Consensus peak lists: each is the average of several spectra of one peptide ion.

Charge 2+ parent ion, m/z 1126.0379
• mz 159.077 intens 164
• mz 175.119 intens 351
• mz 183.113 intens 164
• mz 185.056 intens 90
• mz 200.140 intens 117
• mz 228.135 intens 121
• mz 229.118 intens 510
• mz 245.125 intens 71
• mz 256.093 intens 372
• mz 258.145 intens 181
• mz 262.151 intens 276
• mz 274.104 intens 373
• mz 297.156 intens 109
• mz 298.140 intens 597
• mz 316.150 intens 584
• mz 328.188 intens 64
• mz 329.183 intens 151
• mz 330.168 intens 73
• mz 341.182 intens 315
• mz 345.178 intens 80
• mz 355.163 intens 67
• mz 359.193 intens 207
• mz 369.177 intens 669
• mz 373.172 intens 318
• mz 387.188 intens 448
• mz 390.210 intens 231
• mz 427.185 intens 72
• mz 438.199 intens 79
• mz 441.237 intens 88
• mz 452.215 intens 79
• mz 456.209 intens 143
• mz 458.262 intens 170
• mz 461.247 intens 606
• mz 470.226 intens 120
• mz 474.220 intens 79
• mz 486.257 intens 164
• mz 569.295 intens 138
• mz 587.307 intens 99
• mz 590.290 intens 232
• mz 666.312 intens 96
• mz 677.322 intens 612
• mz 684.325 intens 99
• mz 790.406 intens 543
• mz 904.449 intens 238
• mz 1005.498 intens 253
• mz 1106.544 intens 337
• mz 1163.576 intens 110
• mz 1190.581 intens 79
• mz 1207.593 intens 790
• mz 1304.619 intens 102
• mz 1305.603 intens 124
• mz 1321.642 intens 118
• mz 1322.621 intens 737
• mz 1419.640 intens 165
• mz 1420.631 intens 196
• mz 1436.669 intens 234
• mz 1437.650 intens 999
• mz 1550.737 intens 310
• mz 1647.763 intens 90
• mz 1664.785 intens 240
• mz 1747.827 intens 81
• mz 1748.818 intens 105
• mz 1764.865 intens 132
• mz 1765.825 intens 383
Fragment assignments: y1 +R (175.119); y2 +S (262.151); y3 +Q (390.210); y4 +A (461.247); y5 +E (590.290); y6 +S (677.322); y7 +L (790.406); y8 +N (904.449); y9 +T (1005.498); y10 +T (1106.544); y11 +T (1207.593); y12 +N(deam) (1322.621); y13 +N(deam) (1437.650); y14 +L (1550.737); y15 +N (1664.785); y16 +T (1765.825); b2 +LD (229.118); b3 +S (316.150); b4 +A (387.188); b5 +V (486.257); b6 +T (587.307); y2-17 (245.125); y12-18 (1304.619); y12-17 (1305.603); y13-18 (1419.640); y13-17 (1420.631); b3-18 (298.140); b4-18 (369.177); b6-18 (569.295); b7-17 (684.325); a4 (359.193); a5 (458.262); internal SA (159.077); internal NL-28 (200.140); internal NL (228.135); internal DSA-18 (256.093); internal SAV (258.145); internal DSA (274.104); internal TNL (329.183); internal LSE (330.168); internal DSAV (373.172)
Leading candidate: LDSAVTNLN(deam)N(deam)TTTNLSEAQSR
Certainty: 0.98
Alternatives: -
Modified residues: deamidation on N9 and deamidation on N10
Chemical formula: C90H151N27O40
Explained intensity: 84%

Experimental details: Organism of origin: Escherichia coli. Fragment ions were generated by HCD.